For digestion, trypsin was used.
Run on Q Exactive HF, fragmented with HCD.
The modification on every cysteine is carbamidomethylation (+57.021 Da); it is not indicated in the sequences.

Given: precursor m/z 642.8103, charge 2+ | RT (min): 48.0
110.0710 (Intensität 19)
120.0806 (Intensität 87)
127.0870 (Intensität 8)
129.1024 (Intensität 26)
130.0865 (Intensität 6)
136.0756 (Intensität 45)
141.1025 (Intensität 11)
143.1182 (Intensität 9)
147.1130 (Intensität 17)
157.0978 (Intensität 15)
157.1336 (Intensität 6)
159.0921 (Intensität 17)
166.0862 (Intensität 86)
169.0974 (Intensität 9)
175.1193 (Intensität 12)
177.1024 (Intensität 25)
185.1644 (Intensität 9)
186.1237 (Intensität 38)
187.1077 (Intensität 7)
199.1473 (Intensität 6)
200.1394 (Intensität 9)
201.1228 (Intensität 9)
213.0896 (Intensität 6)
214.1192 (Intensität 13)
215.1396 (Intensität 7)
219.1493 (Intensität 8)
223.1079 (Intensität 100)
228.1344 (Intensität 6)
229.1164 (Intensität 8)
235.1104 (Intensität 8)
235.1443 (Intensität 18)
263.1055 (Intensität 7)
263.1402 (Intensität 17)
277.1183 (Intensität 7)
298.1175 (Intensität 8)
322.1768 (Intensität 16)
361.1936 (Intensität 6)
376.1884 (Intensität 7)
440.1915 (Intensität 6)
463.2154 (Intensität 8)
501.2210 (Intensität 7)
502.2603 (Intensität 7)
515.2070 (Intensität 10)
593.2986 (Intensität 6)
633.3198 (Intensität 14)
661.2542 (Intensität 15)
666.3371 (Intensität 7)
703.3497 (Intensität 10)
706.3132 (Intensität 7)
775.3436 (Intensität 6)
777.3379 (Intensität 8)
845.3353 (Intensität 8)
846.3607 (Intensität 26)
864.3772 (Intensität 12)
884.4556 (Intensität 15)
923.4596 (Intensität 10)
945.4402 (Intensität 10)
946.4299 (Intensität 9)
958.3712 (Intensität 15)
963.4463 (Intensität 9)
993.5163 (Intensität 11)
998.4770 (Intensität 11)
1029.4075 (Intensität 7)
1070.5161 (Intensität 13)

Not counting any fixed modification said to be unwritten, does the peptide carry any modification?
The answer is no.

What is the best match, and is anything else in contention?
  YVAEQDASVVGF (firm, 99%)

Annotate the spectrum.
mz,ion
120.08,immonium F
129.10,internal-VG-CO
136.08,immonium Y
157.10,internal-VG
166.09,y1
169.10,internal-SV-H2O
187.11,internal-SV
223.11,y2
235.14,a2
263.14,b2
322.18,y3
463.22,b4
706.31,b6
777.34,b7
846.36,b8-H2O
864.38,b8
945.44,b9-H2O
946.43,b9-NH3
963.45,b9

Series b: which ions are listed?
b2, b4, b6, b7, b8 and b9.